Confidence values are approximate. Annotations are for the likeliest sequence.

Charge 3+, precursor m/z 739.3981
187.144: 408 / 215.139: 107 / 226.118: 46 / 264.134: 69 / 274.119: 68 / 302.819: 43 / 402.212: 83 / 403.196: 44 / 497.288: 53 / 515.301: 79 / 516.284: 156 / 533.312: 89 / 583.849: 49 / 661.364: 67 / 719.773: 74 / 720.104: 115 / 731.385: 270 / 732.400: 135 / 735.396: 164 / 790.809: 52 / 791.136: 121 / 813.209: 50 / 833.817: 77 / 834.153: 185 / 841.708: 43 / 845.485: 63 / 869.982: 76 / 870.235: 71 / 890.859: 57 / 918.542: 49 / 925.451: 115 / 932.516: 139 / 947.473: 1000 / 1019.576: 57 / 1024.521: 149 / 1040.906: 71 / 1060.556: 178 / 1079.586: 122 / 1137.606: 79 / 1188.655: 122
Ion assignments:
661.364	y5
732.400	y6 +A
845.485	y7 +L
932.516	y8 +S
1079.586	y9 +F
925.451	b8
1024.521	b9 +V
1137.606	b10 +L
Match: SARQYVYGVLFSLAETQRK [90%]
Molecular formula: C100H158N28O29; Calculated monoisotopic mass: 2215.1750 Da; Error: -1.1 ppm; Share of listed intensity explained: 17%; Bond coverage: 7 of 18; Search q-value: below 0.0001; Protein's organism: Mus musculus

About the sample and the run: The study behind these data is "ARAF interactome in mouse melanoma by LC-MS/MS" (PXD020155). The sample analysed here came from Mus musculus. The study asks which proteins bind ARAF in NRAS-mutated mouse melanoma cells. Endogenous ARAF was immunoprecipitated from ARAF-only cells (BRAF and CRAF double knockout, 5 replicates) and from control cells with shRNA knockdown of ARAF (4 replicates). The immune complexes were compared by label-free quantitative LC-MS/MS. The proteins underwent trypsin digestion. How were the spectra acquired? On Q Exactive HF-X, using HCD.